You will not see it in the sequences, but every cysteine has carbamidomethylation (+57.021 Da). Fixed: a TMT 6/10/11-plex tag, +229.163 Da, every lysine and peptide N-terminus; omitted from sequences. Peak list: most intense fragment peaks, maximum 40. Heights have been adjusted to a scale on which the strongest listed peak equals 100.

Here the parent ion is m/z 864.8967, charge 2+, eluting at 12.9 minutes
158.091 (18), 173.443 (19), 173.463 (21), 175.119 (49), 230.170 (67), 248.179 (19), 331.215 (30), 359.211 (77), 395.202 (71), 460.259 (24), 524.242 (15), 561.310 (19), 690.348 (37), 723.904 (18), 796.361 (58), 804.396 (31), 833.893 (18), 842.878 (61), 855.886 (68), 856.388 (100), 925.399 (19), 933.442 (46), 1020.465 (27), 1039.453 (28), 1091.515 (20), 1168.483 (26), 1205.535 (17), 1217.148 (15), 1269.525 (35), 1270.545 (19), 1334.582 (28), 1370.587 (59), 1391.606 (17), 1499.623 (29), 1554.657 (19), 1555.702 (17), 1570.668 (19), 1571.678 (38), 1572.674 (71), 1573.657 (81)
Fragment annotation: {"y1+ +R": 175.119, "y3+ +GY": 395.202, "y4+ +E": 524.242, "y7+ +SAN": 796.361, "y8+ +E": 925.399, "y9+ +N": 1039.453, "y10+ +E": 1168.483, "y11+ +T": 1269.525, "y12+ +T": 1370.587, "b1+ +E": 359.211, "b2+ +T": 460.259, "b3+ +T": 561.310, "b4+ +E": 690.348, "b5+ +N": 804.396, "b6+ +E": 933.442, "b7+ +S": 1020.465, "b8+ +A": 1091.515, "b9+ +N": 1205.535, "b10+ +E": 1334.582, "b11+ +G": 1391.606, "b12+ +Y": 1554.657, "y1-NH3+": 158.091, "a1+": 331.215, "precursor-H2O++": 855.886, "precursor-NH3++": 856.388, "cleaved tag": 230.170}
Peptide call: ETTENESANEGYR (confidence 99%)
Modifications: only the fixed ones
Intensity explained: 69%
Bond coverage: 12 of 12
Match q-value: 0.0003
Order not shown by the fragments: none

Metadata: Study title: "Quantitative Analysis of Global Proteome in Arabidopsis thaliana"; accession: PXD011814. This sample is of Arabidopsis thaliana origin. Conditions of this sample: material: seedling. Cleaved with trypsin. MS instrument: Q Exactive | fragmentation: HCD.